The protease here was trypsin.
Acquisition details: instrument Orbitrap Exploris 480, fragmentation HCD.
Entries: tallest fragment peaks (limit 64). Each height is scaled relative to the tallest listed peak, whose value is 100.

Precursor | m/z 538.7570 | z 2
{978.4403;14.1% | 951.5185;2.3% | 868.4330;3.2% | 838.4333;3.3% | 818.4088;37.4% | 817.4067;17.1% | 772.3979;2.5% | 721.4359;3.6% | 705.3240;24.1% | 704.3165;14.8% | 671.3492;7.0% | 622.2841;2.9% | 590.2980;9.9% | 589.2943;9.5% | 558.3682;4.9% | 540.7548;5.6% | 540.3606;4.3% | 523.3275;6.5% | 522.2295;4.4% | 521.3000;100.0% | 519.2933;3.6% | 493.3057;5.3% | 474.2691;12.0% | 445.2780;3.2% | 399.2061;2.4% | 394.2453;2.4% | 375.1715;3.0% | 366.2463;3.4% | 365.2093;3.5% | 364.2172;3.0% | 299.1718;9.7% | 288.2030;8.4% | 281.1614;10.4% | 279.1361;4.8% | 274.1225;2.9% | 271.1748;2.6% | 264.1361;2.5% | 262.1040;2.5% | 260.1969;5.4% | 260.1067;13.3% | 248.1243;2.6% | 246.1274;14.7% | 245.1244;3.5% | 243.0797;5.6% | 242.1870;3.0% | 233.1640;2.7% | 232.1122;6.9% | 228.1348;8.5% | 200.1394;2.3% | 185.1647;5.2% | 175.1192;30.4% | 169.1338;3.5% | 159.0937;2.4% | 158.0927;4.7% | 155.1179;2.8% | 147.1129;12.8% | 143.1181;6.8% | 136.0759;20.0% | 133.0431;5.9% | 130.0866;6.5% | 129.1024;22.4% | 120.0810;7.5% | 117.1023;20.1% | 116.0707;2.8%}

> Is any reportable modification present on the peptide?
Yes, this peptide has carbamidomethylation on C2.

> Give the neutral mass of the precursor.
The neutral mass is 1075.499 Da, from (m/z − 1.00728) × 2.

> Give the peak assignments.
175.1192 y1; 817.4067 y7; 704.3165 y6; 260.1067 b2; 474.2691 y4; 589.2943 y5; 288.2030 y2; 232.1122 a2; 133.0431 imm C(cam); 158.0927 y1-NH3; 271.1748 y2-NH3

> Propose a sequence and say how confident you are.
- VC(cam)LDDGELR | 0.99

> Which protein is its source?
dihydropyrimidinase (A0A8R2C6F0), residues 459 to 467; it is shared, with other genes numbering 2.